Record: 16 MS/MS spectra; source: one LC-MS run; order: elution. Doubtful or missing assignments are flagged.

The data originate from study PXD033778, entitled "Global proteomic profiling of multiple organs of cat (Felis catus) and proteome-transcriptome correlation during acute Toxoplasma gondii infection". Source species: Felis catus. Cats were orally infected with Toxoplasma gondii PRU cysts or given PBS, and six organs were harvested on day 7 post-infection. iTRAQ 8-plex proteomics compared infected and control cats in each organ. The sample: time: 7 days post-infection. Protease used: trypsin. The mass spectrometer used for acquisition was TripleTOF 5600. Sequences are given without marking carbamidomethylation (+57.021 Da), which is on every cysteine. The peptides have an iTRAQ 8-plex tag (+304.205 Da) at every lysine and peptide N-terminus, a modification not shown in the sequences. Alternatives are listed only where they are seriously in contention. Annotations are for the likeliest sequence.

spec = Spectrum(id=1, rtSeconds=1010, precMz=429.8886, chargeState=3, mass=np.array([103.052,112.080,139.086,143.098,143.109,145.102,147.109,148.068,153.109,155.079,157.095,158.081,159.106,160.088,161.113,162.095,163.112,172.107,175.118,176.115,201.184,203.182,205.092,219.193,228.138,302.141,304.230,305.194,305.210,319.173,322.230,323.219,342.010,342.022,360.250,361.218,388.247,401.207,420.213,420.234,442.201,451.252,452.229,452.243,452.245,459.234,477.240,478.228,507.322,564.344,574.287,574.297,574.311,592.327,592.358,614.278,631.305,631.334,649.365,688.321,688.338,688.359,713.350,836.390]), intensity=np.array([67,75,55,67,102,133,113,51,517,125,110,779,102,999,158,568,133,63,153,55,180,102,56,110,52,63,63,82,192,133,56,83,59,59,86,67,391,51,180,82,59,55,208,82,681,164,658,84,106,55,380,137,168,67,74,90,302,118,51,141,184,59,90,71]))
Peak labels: 160.088 (y3^2), 175.118 (y1), 302.141 (y3-NH3), 305.210 (cleaved tag), 319.173 (y3), 420.213 (y4), 452.245 (b1), 459.234 (y5-H2O), 477.240 (y5), 574.297 (y6), 614.278 (y7-NH3), 631.305 (y7), 688.338 (y8), 713.350 (b4)
Interpretation: M[+15.9949]FGGPGTGSR at M+1 (0.90)
Chemical formula: C47[13C]7H87N16[15N]O17S
Residues whose order the peaks leave open: G8-S9

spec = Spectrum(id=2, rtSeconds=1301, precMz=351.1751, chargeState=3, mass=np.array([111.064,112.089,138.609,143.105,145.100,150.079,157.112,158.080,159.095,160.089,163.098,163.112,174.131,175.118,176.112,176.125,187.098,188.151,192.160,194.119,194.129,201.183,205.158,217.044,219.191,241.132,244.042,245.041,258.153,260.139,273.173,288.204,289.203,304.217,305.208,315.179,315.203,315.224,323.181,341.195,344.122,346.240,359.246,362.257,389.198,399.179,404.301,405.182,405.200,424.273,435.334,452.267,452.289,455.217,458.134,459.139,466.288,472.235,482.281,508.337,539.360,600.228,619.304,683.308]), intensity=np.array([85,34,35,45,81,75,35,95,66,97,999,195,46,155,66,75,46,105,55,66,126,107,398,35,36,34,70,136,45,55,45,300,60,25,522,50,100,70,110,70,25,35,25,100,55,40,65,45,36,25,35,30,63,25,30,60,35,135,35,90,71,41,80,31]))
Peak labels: -
Interpretation: unknown

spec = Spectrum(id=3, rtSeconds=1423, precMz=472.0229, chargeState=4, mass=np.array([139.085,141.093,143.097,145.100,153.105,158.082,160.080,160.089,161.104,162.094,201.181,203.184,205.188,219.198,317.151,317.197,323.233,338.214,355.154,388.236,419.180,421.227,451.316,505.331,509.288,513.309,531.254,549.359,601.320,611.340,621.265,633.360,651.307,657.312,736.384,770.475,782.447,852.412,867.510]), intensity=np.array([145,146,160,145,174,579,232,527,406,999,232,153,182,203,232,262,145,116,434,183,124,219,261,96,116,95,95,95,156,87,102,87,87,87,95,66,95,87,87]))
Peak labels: -
Interpretation: no peptide assigned

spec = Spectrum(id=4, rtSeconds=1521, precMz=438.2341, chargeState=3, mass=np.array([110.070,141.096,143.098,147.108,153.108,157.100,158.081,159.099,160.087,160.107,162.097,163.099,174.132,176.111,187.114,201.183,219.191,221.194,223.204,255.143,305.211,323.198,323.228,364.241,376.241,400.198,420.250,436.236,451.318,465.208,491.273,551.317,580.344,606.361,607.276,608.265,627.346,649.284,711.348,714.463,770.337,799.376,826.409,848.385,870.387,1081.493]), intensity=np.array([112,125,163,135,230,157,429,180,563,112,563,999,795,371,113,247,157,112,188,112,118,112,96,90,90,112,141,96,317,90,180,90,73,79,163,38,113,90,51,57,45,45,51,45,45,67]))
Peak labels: -
Interpretation: not identified

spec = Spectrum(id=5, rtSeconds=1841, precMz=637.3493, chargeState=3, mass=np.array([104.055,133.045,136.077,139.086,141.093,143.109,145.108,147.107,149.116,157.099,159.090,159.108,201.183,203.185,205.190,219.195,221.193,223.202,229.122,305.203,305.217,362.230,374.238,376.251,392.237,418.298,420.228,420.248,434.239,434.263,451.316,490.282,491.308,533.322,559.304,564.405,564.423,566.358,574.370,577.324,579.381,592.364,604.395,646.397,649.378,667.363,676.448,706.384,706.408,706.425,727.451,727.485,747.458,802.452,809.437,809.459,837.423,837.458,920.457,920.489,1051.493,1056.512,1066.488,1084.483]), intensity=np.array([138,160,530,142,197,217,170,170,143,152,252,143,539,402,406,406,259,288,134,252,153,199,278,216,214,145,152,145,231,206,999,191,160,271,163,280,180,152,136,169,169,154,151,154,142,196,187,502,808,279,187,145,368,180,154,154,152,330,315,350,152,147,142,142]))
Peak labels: 104.055 (immonium M), 133.045 (immonium C(cam)), 136.077 (immonium Y), 451.316 (y1), 491.308 (b2), 564.405 (y2), 592.364 (b3), 649.378 (b4), 706.408 (b5), 837.458 (b6), 1066.488 (b8-H2O)
Interpretation: SVTGGMCSVYLK (0.75)

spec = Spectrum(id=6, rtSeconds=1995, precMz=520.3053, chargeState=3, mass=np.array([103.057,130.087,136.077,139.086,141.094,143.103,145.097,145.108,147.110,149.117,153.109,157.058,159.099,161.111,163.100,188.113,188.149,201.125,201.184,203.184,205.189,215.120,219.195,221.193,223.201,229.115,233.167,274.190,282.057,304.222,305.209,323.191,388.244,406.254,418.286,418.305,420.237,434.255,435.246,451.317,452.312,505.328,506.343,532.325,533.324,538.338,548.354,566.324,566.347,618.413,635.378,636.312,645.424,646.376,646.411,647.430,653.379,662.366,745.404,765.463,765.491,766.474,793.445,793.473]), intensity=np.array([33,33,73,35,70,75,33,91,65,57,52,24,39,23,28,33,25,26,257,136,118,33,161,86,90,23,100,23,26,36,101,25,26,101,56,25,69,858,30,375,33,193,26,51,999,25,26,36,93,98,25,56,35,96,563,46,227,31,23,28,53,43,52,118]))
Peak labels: 201.125 (IS internal), 406.254 (a1), 434.255 (b1), 451.317 (y1), 505.328 (a2), 533.324 (b2), 566.347 (y2), 618.413 (a3), 635.378 (y3-H2O), 646.411 (b3), 653.379 (y3), 766.474 (y4), 793.473 (b4)
Interpretation: EVIFISDK (0.90)
Chemical formula: C58[13C]14H119N15[15N]2O20
Residues whose order the peaks leave open: none

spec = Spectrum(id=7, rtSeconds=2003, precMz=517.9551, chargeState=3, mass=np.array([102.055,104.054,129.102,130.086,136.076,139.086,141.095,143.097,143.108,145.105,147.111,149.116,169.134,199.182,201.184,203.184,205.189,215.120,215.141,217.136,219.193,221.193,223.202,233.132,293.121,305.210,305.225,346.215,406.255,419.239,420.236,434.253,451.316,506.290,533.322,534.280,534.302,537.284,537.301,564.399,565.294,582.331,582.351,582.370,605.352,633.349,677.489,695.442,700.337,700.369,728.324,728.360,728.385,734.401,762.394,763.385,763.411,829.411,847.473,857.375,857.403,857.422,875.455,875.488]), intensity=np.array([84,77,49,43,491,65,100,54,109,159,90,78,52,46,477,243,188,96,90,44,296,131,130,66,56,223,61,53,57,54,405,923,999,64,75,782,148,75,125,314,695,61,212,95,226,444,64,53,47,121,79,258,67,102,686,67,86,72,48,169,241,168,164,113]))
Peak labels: 102.055 (immonium E), 104.054 (immonium M), 136.076 (immonium Y), 305.210 (cleaved tag), 406.255 (a1), 434.253 (b1), 451.316 (y1), 537.301 (a2), 565.294 (b2), 582.351 (y2), 695.442 (y3), 700.369 (a3), 728.360 (b3), 857.403 (b4)
Interpretation: EMYELMK (0.80)

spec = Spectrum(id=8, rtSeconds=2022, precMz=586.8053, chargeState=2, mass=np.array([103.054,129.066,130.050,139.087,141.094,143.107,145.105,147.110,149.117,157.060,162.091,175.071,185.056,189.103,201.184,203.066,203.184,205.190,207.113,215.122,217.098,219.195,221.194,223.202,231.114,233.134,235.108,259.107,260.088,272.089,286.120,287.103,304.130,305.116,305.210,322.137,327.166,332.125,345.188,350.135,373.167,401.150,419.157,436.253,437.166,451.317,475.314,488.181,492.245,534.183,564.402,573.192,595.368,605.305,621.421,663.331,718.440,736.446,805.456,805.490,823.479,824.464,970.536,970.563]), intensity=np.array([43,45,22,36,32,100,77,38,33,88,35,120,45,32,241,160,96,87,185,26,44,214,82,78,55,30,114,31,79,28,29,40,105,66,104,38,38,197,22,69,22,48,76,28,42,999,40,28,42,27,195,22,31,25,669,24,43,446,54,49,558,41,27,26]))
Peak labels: -
Interpretation: no peptide assigned

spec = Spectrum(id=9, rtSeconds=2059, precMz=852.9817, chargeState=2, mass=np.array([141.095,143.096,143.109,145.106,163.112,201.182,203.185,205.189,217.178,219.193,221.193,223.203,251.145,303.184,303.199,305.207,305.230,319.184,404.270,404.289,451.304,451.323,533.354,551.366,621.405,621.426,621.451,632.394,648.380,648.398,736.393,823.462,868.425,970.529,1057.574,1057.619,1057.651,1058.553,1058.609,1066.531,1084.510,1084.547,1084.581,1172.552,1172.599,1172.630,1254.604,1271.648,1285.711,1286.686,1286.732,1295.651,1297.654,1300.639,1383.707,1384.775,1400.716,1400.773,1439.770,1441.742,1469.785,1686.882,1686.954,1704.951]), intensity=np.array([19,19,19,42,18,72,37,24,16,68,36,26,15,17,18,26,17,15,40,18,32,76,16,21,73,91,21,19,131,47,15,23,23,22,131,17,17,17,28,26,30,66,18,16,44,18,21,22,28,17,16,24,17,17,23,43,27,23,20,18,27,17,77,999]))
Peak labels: -
Interpretation: none found

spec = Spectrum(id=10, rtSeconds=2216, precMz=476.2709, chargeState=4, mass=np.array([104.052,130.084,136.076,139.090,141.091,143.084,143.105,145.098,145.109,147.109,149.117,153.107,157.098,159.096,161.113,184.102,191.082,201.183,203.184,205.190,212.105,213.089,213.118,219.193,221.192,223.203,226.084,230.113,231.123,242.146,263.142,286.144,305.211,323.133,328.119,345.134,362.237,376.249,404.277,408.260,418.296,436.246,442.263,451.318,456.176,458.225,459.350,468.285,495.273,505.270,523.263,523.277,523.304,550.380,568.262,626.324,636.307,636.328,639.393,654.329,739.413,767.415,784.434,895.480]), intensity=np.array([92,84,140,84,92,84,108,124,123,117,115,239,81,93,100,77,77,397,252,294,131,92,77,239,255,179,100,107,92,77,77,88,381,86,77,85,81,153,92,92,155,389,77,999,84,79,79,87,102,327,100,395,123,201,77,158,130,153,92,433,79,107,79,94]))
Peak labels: -
Interpretation: unassigned

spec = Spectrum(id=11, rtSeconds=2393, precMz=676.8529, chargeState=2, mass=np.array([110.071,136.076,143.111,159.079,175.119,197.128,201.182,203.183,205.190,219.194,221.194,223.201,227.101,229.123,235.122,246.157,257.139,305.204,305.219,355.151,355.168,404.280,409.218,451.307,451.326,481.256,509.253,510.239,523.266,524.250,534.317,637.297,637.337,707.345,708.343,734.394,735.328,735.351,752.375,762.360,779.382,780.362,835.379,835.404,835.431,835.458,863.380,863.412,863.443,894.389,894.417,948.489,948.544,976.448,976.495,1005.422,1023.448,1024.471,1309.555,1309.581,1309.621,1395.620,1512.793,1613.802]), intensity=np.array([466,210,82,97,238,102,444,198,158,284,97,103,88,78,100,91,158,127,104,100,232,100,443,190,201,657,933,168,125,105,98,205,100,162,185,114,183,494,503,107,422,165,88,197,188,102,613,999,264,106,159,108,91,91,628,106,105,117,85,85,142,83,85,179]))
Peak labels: -
Interpretation: none found

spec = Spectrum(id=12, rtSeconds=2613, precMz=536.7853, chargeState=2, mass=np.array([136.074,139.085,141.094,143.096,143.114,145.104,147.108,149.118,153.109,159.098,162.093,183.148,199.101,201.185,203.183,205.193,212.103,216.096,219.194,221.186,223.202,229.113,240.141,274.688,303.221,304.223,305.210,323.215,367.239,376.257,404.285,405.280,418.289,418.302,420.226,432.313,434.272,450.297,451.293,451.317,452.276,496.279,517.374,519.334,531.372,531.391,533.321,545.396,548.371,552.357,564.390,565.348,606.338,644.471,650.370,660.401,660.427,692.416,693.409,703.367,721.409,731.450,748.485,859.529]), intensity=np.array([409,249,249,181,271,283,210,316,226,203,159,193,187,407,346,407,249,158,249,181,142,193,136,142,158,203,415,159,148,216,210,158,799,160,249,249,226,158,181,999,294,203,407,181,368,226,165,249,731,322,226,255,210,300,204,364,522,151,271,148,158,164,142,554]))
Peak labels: -
Interpretation: not identified

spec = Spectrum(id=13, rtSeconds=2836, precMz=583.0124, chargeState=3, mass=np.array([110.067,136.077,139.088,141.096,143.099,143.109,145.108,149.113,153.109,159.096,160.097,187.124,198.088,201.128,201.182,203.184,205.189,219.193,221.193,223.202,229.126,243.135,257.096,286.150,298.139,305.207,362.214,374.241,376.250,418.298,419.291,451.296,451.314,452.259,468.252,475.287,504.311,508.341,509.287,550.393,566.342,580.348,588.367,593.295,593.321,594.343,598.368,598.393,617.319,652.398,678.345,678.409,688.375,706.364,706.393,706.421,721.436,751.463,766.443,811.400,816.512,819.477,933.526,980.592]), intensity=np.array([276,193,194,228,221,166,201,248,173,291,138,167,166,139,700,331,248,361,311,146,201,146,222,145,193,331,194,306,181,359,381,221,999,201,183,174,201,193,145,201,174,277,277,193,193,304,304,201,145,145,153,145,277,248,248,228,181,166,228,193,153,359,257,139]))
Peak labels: -
Interpretation: unknown

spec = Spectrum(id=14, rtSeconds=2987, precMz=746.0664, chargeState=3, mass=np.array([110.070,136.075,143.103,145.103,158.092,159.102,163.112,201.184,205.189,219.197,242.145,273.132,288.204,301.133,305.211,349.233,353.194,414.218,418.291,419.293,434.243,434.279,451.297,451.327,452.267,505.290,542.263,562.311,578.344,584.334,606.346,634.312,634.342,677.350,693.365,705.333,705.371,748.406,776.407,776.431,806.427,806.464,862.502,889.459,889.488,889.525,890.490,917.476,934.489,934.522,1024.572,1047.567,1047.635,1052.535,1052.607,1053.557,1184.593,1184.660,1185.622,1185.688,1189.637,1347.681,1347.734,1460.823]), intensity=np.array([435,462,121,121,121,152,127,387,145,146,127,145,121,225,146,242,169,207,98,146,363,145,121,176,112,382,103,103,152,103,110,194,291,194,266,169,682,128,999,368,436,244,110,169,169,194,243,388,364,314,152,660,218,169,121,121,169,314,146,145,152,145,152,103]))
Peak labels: -
Interpretation: no peptide assigned

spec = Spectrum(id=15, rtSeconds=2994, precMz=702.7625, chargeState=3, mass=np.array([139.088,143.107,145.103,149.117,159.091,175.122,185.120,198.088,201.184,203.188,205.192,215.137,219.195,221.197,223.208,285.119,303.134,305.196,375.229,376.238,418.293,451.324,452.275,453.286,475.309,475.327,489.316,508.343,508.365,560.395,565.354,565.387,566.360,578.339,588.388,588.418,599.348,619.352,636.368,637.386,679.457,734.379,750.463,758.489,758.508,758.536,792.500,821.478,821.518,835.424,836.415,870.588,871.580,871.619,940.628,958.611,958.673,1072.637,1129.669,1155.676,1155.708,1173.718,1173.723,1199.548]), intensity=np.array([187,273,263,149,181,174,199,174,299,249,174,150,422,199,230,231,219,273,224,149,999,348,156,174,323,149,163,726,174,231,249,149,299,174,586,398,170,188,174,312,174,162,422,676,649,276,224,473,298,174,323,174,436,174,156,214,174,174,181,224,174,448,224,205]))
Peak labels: -
Interpretation: unidentified

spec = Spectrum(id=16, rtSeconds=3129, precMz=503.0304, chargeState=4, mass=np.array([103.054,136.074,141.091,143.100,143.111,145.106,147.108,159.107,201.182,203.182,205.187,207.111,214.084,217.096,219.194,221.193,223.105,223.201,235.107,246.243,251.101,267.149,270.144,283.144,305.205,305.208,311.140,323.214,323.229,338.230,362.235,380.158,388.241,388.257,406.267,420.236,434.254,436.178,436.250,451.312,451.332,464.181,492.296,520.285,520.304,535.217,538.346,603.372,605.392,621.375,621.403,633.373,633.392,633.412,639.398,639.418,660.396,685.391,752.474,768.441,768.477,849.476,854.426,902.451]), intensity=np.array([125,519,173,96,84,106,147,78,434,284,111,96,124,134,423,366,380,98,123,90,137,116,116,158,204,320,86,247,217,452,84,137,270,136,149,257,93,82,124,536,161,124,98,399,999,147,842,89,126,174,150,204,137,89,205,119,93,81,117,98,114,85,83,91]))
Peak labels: 305.208 (cleaved tag), 436.250 (b1), 451.312 (y1), 538.346 (y2), 621.375 (y3-H2O), 639.398 (y3), 768.441 (y4)
Interpretation: MQNKMETSK (0.70)